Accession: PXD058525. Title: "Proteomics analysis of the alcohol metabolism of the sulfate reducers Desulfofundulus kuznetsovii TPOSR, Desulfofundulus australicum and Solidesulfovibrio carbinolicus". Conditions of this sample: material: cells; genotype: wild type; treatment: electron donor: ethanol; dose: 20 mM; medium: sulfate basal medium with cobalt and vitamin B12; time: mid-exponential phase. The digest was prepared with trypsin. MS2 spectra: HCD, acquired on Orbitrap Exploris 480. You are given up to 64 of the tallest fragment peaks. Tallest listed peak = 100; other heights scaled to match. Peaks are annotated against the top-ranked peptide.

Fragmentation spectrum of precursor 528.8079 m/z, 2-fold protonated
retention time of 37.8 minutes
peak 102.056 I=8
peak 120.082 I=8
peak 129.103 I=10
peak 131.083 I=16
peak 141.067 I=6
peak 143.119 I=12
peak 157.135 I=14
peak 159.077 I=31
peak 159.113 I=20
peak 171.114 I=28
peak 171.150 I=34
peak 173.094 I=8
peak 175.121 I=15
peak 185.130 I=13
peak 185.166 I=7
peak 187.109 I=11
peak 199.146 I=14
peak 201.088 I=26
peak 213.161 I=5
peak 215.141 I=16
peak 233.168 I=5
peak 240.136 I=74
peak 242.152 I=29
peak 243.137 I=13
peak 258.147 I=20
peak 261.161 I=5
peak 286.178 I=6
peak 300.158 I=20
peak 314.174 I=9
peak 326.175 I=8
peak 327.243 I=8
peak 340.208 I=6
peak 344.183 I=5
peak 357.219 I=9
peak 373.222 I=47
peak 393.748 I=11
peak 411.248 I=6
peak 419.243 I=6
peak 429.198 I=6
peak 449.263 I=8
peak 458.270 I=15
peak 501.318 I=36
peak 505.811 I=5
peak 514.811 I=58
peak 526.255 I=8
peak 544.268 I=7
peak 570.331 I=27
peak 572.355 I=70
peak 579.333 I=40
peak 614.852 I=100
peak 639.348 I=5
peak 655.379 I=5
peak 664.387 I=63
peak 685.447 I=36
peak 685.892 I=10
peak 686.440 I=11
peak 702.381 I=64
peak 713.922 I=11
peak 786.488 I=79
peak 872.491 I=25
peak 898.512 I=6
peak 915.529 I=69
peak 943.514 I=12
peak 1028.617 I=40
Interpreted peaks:
y_1: 175.121
y_3: 419.243
y_5: 702.381
y_7: 872.491
b_2: 185.130
b_3: 242.152
a_2: 157.135
Peptide: LAGLPWIMR (confidence 0.90)
Precursor error: +5.9 ppm | Bonds covered: 5 of 8 | Neutral mass: 1055.601 Da | Residues whose order the peaks leave open: L1-A2, P5-W6, I7-M8